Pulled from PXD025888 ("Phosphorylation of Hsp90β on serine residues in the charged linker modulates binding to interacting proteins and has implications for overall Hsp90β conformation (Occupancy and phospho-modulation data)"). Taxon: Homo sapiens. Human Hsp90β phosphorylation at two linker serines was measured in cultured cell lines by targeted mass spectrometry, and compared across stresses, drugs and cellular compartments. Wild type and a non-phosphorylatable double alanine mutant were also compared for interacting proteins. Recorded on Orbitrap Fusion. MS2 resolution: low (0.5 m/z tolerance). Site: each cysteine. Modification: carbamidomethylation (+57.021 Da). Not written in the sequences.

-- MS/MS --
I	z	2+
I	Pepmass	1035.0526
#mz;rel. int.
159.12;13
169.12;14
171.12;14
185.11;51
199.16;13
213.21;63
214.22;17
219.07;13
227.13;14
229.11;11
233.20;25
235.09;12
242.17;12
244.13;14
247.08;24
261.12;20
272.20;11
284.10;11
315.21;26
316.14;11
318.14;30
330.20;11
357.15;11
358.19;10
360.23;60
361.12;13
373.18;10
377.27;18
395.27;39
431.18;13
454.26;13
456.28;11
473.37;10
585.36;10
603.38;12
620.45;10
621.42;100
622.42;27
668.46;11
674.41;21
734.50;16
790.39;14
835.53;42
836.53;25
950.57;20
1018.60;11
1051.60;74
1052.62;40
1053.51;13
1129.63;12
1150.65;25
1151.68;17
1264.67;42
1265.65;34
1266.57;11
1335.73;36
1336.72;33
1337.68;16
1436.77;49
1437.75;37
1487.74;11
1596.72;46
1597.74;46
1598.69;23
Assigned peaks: 185.11 = y1; 213.21 = b2; 360.23 = b3; 361.12 = b3 M+1; 377.27 = y3-H2O; 395.27 = y3; 456.28 = b4-NH3; 473.37 = b4; 603.38 = y5-H2O; 621.42 = y5; 622.42 = y5 M+1; 668.46 = y12^2+; 734.50 = y6 or b6; 835.53 = y7; 836.53 = y7 M+1; 950.57 = y8; 1018.60 = b9; 1051.60 = y9; 1052.62 = y9 M+1; 1150.65 = y10; 1151.68 = y10 M+1; 1264.67 = y11; 1265.65 = y11 M+1; 1335.73 = y12; 1336.72 = y12 M+1; 1436.77 = y13; 1437.75 = y13 M+1; 1596.72 = y14; 1597.74 = y14 M+1
Sequence: VLFICTANVTDTIPEPLR[+10.0083] (99%)
Mods: a heavy SILAC label on R18; Elemental formula: C86[13C]6H151N19[15N]4O28S; Calculated monoisotopic mass: 2068.0902 Da; Species: Homo sapiens; Residues the ladder does not order: V1-L2, T12-I13, P14-E15, P16-L17